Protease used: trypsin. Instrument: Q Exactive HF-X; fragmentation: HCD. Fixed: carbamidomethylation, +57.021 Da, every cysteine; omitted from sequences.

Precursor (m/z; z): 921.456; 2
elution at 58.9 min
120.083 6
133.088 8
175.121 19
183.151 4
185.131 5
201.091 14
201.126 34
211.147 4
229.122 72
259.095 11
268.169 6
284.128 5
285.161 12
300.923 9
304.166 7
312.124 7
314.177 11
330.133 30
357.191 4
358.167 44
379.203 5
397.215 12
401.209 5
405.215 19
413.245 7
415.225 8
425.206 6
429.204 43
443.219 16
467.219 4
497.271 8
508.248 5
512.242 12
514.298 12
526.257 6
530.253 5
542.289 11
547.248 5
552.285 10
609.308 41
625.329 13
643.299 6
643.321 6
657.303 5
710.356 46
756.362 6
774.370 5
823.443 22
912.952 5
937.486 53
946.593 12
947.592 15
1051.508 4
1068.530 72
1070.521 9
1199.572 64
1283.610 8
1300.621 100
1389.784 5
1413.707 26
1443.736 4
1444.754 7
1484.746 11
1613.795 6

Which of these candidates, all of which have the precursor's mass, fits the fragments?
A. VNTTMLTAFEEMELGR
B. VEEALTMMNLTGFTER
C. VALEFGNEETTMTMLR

Choice B (VEEALTMMNLTGFTER). Totals of matched b and y ions: 2 for A, 18 for B and 2 for C.

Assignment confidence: near certain
Labelled peaks:
ion	m/z
y11	1300.62
b2	229.12
y9	1068.53
y10	1199.57
y8	937.49
y6	710.36
b3	358.17
b4	429.20
y5	609.31
a2	201.13
internal EEA	330.13
y12	1413.71
y7	823.44
y1	175.12
y3	405.22
internal EEAL	443.22
internal EA	201.09
b6-H2O	625.33
a5	514.30
y13	1484.75
internal EAL	314.18
internal EE	259.10
b5	542.29
y4	552.29
internal EALT	415.23
y2	304.17
internal EEA-H2O	312.12
F immonium	120.08
y9-NH3^2	526.26
y14	1613.80
a4	401.21
internal AL	185.13
y9-NH3	1051.51